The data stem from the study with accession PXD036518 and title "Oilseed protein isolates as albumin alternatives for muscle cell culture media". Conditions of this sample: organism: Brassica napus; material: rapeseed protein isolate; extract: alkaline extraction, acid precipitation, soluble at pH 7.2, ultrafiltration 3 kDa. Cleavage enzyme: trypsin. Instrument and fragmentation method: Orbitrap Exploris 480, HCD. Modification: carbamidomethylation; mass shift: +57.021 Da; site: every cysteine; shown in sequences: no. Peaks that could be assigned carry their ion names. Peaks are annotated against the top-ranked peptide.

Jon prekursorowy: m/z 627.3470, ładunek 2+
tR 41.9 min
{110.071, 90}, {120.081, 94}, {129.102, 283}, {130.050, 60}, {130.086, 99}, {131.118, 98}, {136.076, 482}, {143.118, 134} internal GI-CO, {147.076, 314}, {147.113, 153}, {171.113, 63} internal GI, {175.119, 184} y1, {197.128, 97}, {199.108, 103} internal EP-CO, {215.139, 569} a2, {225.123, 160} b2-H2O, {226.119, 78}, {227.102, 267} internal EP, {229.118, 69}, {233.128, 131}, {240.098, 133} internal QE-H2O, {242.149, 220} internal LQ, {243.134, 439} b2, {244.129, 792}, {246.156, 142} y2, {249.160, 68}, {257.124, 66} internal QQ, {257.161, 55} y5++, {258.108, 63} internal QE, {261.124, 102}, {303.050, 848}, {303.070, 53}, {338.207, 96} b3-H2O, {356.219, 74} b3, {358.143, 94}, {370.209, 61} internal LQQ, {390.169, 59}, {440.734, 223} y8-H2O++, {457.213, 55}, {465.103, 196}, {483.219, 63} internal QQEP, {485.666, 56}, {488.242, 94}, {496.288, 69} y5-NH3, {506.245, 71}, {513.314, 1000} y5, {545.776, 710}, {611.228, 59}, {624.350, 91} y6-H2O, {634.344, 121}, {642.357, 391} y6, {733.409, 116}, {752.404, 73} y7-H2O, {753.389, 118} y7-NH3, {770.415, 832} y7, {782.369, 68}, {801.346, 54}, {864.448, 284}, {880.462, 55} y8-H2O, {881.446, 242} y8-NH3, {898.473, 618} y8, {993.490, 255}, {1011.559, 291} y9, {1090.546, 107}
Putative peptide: ELLQQEPGIAR
Chance of being right: 99%
Chemical formula: C54H92N16O18
Error: +1.5 ppm
Matched intensity: 52%
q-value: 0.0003
Order taken from the database: E1-L2, P7-I9